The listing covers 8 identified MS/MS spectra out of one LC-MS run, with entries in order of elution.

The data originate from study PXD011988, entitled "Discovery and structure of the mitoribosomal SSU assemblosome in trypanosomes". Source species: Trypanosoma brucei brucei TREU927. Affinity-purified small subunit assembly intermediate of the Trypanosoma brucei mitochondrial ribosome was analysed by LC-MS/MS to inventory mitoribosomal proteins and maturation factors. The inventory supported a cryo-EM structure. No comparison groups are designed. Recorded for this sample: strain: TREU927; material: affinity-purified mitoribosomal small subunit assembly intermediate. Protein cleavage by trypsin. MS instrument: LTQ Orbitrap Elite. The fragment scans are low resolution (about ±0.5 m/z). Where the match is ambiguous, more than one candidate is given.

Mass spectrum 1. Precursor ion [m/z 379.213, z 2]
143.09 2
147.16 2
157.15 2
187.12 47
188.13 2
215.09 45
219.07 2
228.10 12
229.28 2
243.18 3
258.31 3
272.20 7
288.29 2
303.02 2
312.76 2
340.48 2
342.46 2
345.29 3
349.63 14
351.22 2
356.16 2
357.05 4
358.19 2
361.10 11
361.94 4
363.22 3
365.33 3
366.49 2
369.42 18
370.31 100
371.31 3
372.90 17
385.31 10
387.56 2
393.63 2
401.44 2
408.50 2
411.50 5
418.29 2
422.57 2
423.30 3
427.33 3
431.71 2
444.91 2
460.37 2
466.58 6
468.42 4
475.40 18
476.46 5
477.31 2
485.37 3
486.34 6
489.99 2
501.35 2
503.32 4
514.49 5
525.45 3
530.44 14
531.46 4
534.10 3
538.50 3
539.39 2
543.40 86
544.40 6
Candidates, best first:
1. DVGTIPR (confidence 95%)
Bond coverage: 2 of 6
Annotation:
143.09 2 n/a
147.16 2 n/a
157.15 2 n/a
187.12 47 a2
188.13 2 n/a
215.09 45 b2
219.07 2 n/a
228.10 12 n/a
229.28 2 n/a
243.18 3 n/a
258.31 3 n/a
272.20 7 n/a
288.29 2 n/a
303.02 2 n/a
312.76 2 n/a
340.48 2 n/a
342.46 2 n/a
345.29 3 n/a
349.63 14 n/a
351.22 2 n/a
356.16 2 n/a
357.05 4 n/a
358.19 2 n/a
361.10 11 n/a
361.94 4 n/a
363.22 3 n/a
365.33 3 n/a
366.49 2 n/a
369.42 18 n/a
370.31 100 precursor-H2O++
371.31 3 n/a
372.90 17 n/a
385.31 10 y3
387.56 2 n/a
393.63 2 n/a
401.44 2 n/a
408.50 2 n/a
411.50 5 n/a
418.29 2 n/a
422.57 2 n/a
423.30 3 n/a
427.33 3 n/a
431.71 2 n/a
444.91 2 n/a
460.37 2 n/a
466.58 6 n/a
468.42 4 n/a
475.40 18 n/a
476.46 5 n/a
477.31 2 n/a
485.37 3 n/a
486.34 6 n/a
489.99 2 n/a
501.35 2 n/a
503.32 4 n/a
514.49 5 n/a
525.45 3 y5-H2O
530.44 14 n/a
531.46 4 n/a
534.10 3 n/a
538.50 3 n/a
539.39 2 n/a
543.40 86 y5
544.40 6 y5 iso1

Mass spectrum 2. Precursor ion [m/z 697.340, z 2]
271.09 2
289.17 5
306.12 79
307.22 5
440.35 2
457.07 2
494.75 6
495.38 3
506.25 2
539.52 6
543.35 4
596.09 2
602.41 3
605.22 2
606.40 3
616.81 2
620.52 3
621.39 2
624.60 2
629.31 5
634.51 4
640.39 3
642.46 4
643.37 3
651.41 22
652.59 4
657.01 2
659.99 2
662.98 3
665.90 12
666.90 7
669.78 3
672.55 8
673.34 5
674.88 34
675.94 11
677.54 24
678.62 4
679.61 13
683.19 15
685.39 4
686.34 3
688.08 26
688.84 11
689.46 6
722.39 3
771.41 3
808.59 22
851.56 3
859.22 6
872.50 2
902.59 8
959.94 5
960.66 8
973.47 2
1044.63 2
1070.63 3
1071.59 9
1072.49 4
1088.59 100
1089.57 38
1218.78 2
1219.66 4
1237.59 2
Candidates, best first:
1. RTVGEEVTTDMR (confidence 99%)
Bond coverage: 7 of 11
Annotation:
271.09 2 n/a
289.17 5 y2-NH3
306.12 79 y2
307.22 5 n/a
440.35 2 n/a
457.07 2 n/a
494.75 6 n/a
495.38 3 n/a
506.25 2 n/a
539.52 6 n/a
543.35 4 b5
596.09 2 n/a
602.41 3 n/a
605.22 2 n/a
606.40 3 y5-NH3
616.81 2 n/a
620.52 3 n/a
621.39 2 n/a
624.60 2 n/a
629.31 5 n/a
634.51 4 n/a
640.39 3 n/a
642.46 4 n/a
643.37 3 n/a
651.41 22 n/a
652.59 4 n/a
657.01 2 n/a
659.99 2 n/a
662.98 3 n/a
665.90 12 n/a
666.90 7 n/a
669.78 3 n/a
672.55 8 b6
673.34 5 n/a
674.88 34 n/a
675.94 11 n/a
677.54 24 n/a
678.62 4 n/a
679.61 13 n/a
683.19 15 n/a
685.39 4 n/a
686.34 3 n/a
688.08 26 precursor-H2O++
688.84 11 n/a
689.46 6 n/a
722.39 3 y6
771.41 3 b7
808.59 22 n/a
851.56 3 y7
859.22 6 n/a
872.50 2 b8
902.59 8 n/a
959.94 5 n/a
960.66 8 n/a
973.47 2 b9
1044.63 2 n/a
1070.63 3 b10-H2O
1071.59 9 b10-NH3
1072.49 4 b10-NH3 iso1
1088.59 100 b10
1089.57 38 b10 iso1
1218.78 2 n/a
1219.66 4 n/a
1237.59 2 y11

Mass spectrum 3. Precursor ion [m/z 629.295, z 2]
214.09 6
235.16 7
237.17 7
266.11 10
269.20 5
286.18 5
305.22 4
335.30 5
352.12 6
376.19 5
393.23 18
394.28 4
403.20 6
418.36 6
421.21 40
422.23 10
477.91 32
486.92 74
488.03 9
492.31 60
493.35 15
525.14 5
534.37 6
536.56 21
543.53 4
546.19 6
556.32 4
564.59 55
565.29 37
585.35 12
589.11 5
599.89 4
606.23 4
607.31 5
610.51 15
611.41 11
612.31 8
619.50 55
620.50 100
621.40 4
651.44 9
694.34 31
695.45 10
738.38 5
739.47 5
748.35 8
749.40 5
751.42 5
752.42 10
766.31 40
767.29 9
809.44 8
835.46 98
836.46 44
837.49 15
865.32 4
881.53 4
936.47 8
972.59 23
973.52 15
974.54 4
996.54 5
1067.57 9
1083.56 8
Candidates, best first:
1. ERYDSDVAFR (confidence 99%)
Bond coverage: 8 of 9
Annotation:
214.09 6 n/a
235.16 7 n/a
237.17 7 n/a
266.11 10 n/a
269.20 5 b2-NH3
286.18 5 b2
305.22 4 y2-NH3
335.30 5 n/a
352.12 6 n/a
376.19 5 y3-NH3
393.23 18 y3
394.28 4 y3 iso1
403.20 6 n/a
418.36 6 n/a
421.21 40 a3
422.23 10 n/a
477.91 32 n/a
486.92 74 y8++
488.03 9 n/a
492.31 60 y4
493.35 15 y4 iso1
525.14 5 n/a
534.37 6 n/a
536.56 21 n/a
543.53 4 n/a
546.19 6 b4-H2O
556.32 4 n/a
564.59 55 n/a
565.29 37 n/a
585.35 12 n/a
589.11 5 n/a
599.89 4 n/a
606.23 4 n/a
607.31 5 y5
610.51 15 n/a
611.41 11 n/a
612.31 8 n/a
619.50 55 n/a
620.50 100 precursor-H2O++
621.40 4 n/a
651.44 9 n/a
694.34 31 y6
695.45 10 y6 iso1
738.38 5 a6
739.47 5 n/a
748.35 8 b6-H2O
749.40 5 n/a
751.42 5 n/a
752.42 10 n/a
766.31 40 b6
767.29 9 b6 iso1
809.44 8 y7
835.46 98 n/a
836.46 44 n/a
837.49 15 n/a
865.32 4 b7
881.53 4 n/a
936.47 8 b8
972.59 23 y8
973.52 15 y8 iso1
974.54 4 n/a
996.54 5 n/a
1067.57 9 n/a
1083.56 8 b9

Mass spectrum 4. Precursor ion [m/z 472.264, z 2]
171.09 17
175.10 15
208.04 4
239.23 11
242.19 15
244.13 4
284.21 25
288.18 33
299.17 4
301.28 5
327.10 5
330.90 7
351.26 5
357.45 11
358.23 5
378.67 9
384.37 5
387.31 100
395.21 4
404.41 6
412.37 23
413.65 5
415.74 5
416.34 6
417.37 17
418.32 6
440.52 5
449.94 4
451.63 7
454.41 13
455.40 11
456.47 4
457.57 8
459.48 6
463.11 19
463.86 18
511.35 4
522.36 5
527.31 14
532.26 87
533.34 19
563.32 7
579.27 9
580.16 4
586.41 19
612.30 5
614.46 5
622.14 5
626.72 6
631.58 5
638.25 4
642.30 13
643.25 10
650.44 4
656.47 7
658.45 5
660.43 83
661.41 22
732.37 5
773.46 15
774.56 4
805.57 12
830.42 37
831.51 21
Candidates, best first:
1. LGLQDELR (confidence 99%)
Bond coverage: 7 of 7
Annotation:
171.09 17 b2
175.10 15 y1
208.04 4 n/a
239.23 11 n/a
242.19 15 n/a
244.13 4 n/a
284.21 25 b3
288.18 33 y2
299.17 4 n/a
301.28 5 n/a
327.10 5 n/a
330.90 7 n/a
351.26 5 n/a
357.45 11 n/a
358.23 5 n/a
378.67 9 n/a
384.37 5 n/a
387.31 100 y6++
395.21 4 b4-NH3
404.41 6 n/a
412.37 23 b4
413.65 5 n/a
415.74 5 y7++
416.34 6 n/a
417.37 17 y3
418.32 6 y3 iso1
440.52 5 n/a
449.94 4 n/a
451.63 7 n/a
454.41 13 n/a
455.40 11 n/a
456.47 4 n/a
457.57 8 n/a
459.48 6 n/a
463.11 19 precursor-H2O++
463.86 18 n/a
511.35 4 n/a
522.36 5 n/a
527.31 14 b5
532.26 87 y4
533.34 19 y4 iso1
563.32 7 n/a
579.27 9 n/a
580.16 4 n/a
586.41 19 n/a
612.30 5 n/a
614.46 5 n/a
622.14 5 n/a
626.72 6 n/a
631.58 5 n/a
638.25 4 b6-H2O
642.30 13 y5-H2O
643.25 10 n/a
650.44 4 n/a
656.47 7 b6
658.45 5 n/a
660.43 83 y5
661.41 22 y5 iso1
732.37 5 n/a
773.46 15 y6
774.56 4 y6 iso1
805.57 12 n/a
830.42 37 y7
831.51 21 y7 iso1

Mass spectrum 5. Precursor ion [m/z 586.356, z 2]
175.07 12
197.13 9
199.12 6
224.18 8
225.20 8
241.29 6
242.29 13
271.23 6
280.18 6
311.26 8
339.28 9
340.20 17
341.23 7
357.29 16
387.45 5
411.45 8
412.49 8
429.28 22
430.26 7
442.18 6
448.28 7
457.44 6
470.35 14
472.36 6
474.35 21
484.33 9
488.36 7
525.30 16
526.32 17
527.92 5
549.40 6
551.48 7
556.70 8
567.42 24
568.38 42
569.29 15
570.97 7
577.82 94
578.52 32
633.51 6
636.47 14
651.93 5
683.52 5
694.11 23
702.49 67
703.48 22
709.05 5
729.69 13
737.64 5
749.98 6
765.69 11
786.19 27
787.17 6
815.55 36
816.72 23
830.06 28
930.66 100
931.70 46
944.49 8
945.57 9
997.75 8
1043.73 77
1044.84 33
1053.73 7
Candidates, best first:
1. KLDIDISVIR (confidence 99%)
Bond coverage: 7 of 9
Annotation:
175.07 12 y1
197.13 9 n/a
199.12 6 n/a
224.18 8 b2-H2O
225.20 8 n/a
241.29 6 n/a
242.29 13 b2
271.23 6 y2-NH3
280.18 6 n/a
311.26 8 n/a
339.28 9 b3-H2O
340.20 17 b3-NH3
341.23 7 n/a
357.29 16 b3
387.45 5 y3
411.45 8 n/a
412.49 8 n/a
429.28 22 n/a
430.26 7 n/a
442.18 6 n/a
448.28 7 n/a
457.44 6 n/a
470.35 14 b4
472.36 6 n/a
474.35 21 y4
484.33 9 n/a
488.36 7 n/a
525.30 16 n/a
526.32 17 n/a
527.92 5 n/a
549.40 6 n/a
551.48 7 n/a
556.70 8 n/a
567.42 24 b5-H2O
568.38 42 b5-NH3
569.29 15 b5-NH3 iso1
570.97 7 n/a
577.82 94 precursor-H2O++
578.52 32 n/a
633.51 6 n/a
636.47 14 n/a
651.93 5 n/a
683.52 5 n/a
694.11 23 n/a
702.49 67 y6
703.48 22 y6 iso1
709.05 5 n/a
729.69 13 n/a
737.64 5 n/a
749.98 6 n/a
765.69 11 n/a
786.19 27 n/a
787.17 6 n/a
815.55 36 y7
816.72 23 y7 iso1
830.06 28 n/a
930.66 100 y8
931.70 46 y8 iso1
944.49 8 n/a
945.57 9 n/a
997.75 8 b9
1043.73 77 y9
1044.84 33 y9 iso1
1053.73 7 n/a

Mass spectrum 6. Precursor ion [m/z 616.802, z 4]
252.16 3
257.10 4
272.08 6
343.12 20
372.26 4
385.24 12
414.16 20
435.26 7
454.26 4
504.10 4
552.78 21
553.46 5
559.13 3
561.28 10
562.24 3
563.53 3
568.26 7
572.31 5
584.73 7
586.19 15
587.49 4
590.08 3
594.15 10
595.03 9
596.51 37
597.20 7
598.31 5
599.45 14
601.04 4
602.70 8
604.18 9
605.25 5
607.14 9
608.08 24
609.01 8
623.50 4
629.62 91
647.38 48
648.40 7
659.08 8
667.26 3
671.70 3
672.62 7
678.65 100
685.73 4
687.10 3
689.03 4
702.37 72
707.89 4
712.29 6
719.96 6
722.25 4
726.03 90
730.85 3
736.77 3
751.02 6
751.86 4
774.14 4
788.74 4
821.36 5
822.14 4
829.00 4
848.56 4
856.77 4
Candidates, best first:
1. EC[+57.0215]AAFVMHDSPNVPHSVLLANR (confidence 98%)
Bond coverage: 7 of 21
Annotation:
252.16 3 n/a
257.10 4 n/a
272.08 6 n/a
343.12 20 n/a
372.26 4 n/a
385.24 12 n/a
414.16 20 b4-H2O
435.26 7 n/a
454.26 4 n/a
504.10 4 n/a
552.78 21 y15+++
553.46 5 n/a
559.13 3 n/a
561.28 10 b5-H2O
562.24 3 b5-H2O iso1
563.53 3 n/a
568.26 7 n/a
572.31 5 n/a
584.73 7 n/a
586.19 15 y5
587.49 4 n/a
590.08 3 n/a
594.15 10 b16+++
595.03 9 n/a
596.51 37 y16+++
597.20 7 n/a
598.31 5 n/a
599.45 14 n/a
601.04 4 n/a
602.70 8 n/a
604.18 9 n/a
605.25 5 n/a
607.14 9 n/a
608.08 24 n/a
609.01 8 n/a
623.50 4 n/a
629.62 91 y17+++
647.38 48 n/a
648.40 7 n/a
659.08 8 y12++
667.26 3 n/a
671.70 3 n/a
672.62 7 n/a
678.65 100 y18+++
685.73 4 n/a
687.10 3 n/a
689.03 4 n/a
702.37 72 y13++ or y19+++
707.89 4 n/a
712.29 6 n/a
719.96 6 n/a
722.25 4 n/a
726.03 90 y20+++ or b20+++
730.85 3 n/a
736.77 3 n/a
751.02 6 n/a
751.86 4 n/a
774.14 4 n/a
788.74 4 n/a
821.36 5 n/a
822.14 4 n/a
829.00 4 n/a
848.56 4 n/a
856.77 4 n/a

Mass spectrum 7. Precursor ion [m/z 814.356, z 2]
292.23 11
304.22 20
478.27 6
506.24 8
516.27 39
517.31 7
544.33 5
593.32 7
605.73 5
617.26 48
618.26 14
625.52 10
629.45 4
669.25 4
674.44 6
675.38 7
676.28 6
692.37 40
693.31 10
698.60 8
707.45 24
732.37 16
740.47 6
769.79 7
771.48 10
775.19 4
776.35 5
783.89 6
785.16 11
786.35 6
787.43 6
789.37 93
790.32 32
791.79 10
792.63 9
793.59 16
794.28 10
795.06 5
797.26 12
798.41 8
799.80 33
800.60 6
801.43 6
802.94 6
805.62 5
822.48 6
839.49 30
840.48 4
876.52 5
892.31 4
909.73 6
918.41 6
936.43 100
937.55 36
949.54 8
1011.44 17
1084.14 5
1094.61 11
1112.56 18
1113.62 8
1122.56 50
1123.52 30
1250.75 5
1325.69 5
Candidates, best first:
1. VDYQWFGDTPDER (confidence 99%)
Bond coverage: 8 of 12
Annotation:
292.23 11 n/a
304.22 20 y2
478.27 6 a4
506.24 8 b4
516.27 39 y4
517.31 7 y4 iso1
544.33 5 n/a
593.32 7 n/a
605.73 5 n/a
617.26 48 y5
618.26 14 y5 iso1
625.52 10 n/a
629.45 4 n/a
669.25 4 n/a
674.44 6 b5-H2O
675.38 7 b5-NH3
676.28 6 n/a
692.37 40 b5
693.31 10 b5 iso1
698.60 8 n/a
707.45 24 y11++
732.37 16 y6
740.47 6 n/a
769.79 7 n/a
771.48 10 n/a
775.19 4 n/a
776.35 5 n/a
783.89 6 n/a
785.16 11 n/a
786.35 6 n/a
787.43 6 n/a
789.37 93 y7
790.32 32 y7 iso1
791.79 10 n/a
792.63 9 n/a
793.59 16 n/a
794.28 10 n/a
795.06 5 n/a
797.26 12 n/a
798.41 8 n/a
799.80 33 n/a
800.60 6 n/a
801.43 6 n/a
802.94 6 n/a
805.62 5 n/a
822.48 6 b6-NH3
839.49 30 b6
840.48 4 b6 iso1
876.52 5 n/a
892.31 4 n/a
909.73 6 n/a
918.41 6 y8-H2O
936.43 100 y8
937.55 36 y8 iso1
949.54 8 n/a
1011.44 17 b8
1084.14 5 n/a
1094.61 11 b9-H2O
1112.56 18 b9
1113.62 8 b9 iso1
1122.56 50 y9
1123.52 30 y9 iso1
1250.75 5 n/a
1325.69 5 n/a

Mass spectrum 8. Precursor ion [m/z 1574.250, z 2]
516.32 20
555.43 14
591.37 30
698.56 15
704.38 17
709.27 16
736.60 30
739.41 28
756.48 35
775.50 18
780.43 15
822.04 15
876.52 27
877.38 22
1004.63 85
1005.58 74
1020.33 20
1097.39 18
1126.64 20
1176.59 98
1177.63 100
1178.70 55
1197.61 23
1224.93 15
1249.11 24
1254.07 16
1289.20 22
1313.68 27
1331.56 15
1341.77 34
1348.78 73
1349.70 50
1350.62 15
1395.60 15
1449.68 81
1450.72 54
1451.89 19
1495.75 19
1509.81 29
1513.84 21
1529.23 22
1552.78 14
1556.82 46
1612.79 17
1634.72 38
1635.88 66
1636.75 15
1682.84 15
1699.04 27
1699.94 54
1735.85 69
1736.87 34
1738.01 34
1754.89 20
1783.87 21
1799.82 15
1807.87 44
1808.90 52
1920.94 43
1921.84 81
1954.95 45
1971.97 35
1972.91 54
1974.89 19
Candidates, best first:
1. LGVEATANPTTATNATGQTGDGDGATALDVAMR (confidence 99%)
Bond coverage: 15 of 32
Annotation:
516.32 20 n/a
555.43 14 n/a
591.37 30 y5
698.56 15 n/a
704.38 17 y6
709.27 16 n/a
736.60 30 n/a
739.41 28 b8-NH3
756.48 35 b8
775.50 18 y7
780.43 15 y16-H2O++
822.04 15 n/a
876.52 27 y8
877.38 22 n/a
1004.63 85 y10
1005.58 74 n/a
1020.33 20 n/a
1097.39 18 n/a
1126.64 20 b12
1176.59 98 y12
1177.63 100 n/a
1178.70 55 n/a
1197.61 23 n/a
1224.93 15 n/a
1249.11 24 n/a
1254.07 16 n/a
1289.20 22 y27++
1313.68 27 a14
1331.56 15 y14-NH3
1341.77 34 b14
1348.78 73 y14
1349.70 50 y14 iso1
1350.62 15 n/a
1395.60 15 b15-NH3
1449.68 81 y15
1450.72 54 y15 iso1
1451.89 19 n/a
1495.75 19 b16-H2O
1509.81 29 n/a
1513.84 21 b16
1529.23 22 n/a
1552.78 14 b17-H2O
1556.82 46 n/a
1612.79 17 n/a
1634.72 38 y17
1635.88 66 n/a
1636.75 15 n/a
1682.84 15 n/a
1699.04 27 n/a
1699.94 54 n/a
1735.85 69 y18
1736.87 34 y18 iso1
1738.01 34 n/a
1754.89 20 n/a
1783.87 21 n/a
1799.82 15 b19
1807.87 44 n/a
1808.90 52 n/a
1920.94 43 y20
1921.84 81 n/a
1954.95 45 b21-NH3
1971.97 35 b21
1972.91 54 n/a
1974.89 19 n/a